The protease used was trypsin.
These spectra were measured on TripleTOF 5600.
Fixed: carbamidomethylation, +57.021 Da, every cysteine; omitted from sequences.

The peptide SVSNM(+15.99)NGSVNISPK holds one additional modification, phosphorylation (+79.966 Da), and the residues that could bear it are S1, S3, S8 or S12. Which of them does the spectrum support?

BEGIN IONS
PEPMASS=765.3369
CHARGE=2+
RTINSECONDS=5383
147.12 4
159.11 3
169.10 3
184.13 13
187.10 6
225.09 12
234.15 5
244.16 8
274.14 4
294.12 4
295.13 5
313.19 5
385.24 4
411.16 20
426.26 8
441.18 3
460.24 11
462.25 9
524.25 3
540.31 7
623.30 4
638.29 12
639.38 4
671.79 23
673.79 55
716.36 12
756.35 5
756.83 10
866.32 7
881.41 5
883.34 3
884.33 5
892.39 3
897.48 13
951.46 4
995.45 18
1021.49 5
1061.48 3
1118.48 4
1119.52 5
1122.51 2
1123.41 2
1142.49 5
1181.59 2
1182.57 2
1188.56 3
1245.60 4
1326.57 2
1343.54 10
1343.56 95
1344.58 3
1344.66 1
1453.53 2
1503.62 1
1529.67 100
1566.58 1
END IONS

The residue carrying it is S12: SVSNM(+15.99)NGSVNIS(+79.97)PK. The assignment to S12 agrees with y3 at 411.16, y5 at 638.29 and b11 at 1119.52, while the assignment to S8 does not. Ion(s) y3 at 411.16, y5 at 638.29 and y9 at 995.45: match for S12, no match for S3. The ion evidence from y3 at 411.16, y9 at 995.45 and y12 at 1343.56 matches a modified S12 and not a modification on S1.

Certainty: firm, 99%
Annotation:
159.11 a2
244.16 y2
274.14 b3
313.19 y3-H3PO4
411.16 y3
426.26 y4-H3PO4
524.25 y4
540.31 y5-H3PO4
623.30 y12-H3PO4²⁺
638.29 y5
639.38 y6-H3PO4
716.36 prec-H3PO4²⁺
756.83 prec-NH3²⁺
881.41 y8
892.39 b9
897.48 y9-H3PO4
995.45 y9
1119.52 b11
1142.49 y10
1245.60 y12-H3PO4
1343.56 y12
1344.66 y13-H3PO4
1529.67 prec